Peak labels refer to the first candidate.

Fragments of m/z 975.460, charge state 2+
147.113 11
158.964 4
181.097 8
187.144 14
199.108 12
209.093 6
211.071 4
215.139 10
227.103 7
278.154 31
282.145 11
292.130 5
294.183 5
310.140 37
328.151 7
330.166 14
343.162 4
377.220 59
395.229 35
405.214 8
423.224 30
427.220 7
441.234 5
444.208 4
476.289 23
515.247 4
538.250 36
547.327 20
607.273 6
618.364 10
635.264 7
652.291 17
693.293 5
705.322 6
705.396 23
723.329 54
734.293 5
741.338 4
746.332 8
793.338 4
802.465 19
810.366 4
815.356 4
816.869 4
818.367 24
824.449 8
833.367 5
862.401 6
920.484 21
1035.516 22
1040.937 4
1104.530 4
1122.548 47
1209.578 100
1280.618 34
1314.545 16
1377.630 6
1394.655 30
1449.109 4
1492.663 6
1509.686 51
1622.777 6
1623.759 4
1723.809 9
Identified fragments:
- y1, 147.113
- y2, 278.154
- y3, 377.220
- y4, 476.289
- y5, 547.327
- y6, 618.364
- y7, 705.396
- y9, 920.484
- y10, 1035.516
- y11, 1122.548
- y12, 1209.578
- y13, 1280.618
- y14, 1394.655
- y15, 1509.686
- y16, 1622.777
- y17, 1723.809
- y17++, 862.401
- b2, 227.103
- b3, 328.151
- b4, 441.234
- b7, 741.338
- y11-H2O, 1104.530
- y14-NH3, 1377.630
- y15-NH3, 1492.663
- y15-H2O++, 746.332
- b2-H2O, 209.093
- b3-H2O, 310.140
- b4-H2O, 423.224
- b5-H2O, 538.250
- b6-H2O, 652.291
- b7-H2O, 723.329
- b8-H2O, 810.366
- b13-H2O, 1314.545
- a2, 199.108
- int. TL-CO, 187.144
- int. TL, 215.139
- int. TLD, 330.166
- int. LDN, 343.162
- int. PTLD, 427.220
- int. TLDN, 444.208
Shortlist: {"EPTLDNASSDSQSAAVVMK": "99%"}
PTMs: none
Formula: C79H132N22O33S
Matched intensity: 81%
Bond coverage: 16 of 18
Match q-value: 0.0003
From protein: ABC efflux transporter, ATP-binding protein (NVIE_028580, A0A060HVQ3)
Species: Nitrososphaera viennensis
Measured neutral mass: 1948.905 Da

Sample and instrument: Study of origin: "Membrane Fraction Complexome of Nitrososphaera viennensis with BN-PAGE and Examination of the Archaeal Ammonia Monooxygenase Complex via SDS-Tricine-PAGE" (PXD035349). Sample: Nitrososphaera viennensis EN76. enzyme=trypsin. Tandem mass spectra were obtained on Q Exactive HF. Where isotope peaks gave a fragment's charge, it was converted to its singly charged m/z.